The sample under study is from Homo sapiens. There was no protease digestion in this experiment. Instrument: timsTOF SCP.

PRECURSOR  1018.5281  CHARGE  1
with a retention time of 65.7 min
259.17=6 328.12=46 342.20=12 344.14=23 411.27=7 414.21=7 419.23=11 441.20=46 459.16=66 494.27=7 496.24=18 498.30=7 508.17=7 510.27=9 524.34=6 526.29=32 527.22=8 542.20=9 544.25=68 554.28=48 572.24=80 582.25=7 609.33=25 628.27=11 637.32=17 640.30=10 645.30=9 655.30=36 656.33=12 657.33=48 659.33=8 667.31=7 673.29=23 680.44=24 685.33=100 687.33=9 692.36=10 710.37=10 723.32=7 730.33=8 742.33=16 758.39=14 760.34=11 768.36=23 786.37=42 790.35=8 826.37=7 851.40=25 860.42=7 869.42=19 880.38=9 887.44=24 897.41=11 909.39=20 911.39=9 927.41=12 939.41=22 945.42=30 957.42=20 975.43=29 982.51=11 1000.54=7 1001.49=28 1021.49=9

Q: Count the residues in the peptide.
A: A total of 9 residues.

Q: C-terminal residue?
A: Leucine or isoleucine, symbol L/I.

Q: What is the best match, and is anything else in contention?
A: MPDDLLTTL
Estimated probability: 0.99

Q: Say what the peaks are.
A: 328.12 = internal PDD, 342.20 = internal DLL, 344.14 = b3, 441.20 = internal PDDL, 459.16 = b4, 544.25 = a5, 554.28 = internal PDDLL, 572.24 = b5, 657.33 = a6, 667.31 = b6-H2O, 685.33 = b6, 768.36 = b7-H2O, 786.37 = b7, 869.42 = b8-H2O, 887.44 = b8, 1000.54 = parent-H2O, 1001.49 = parent-NH3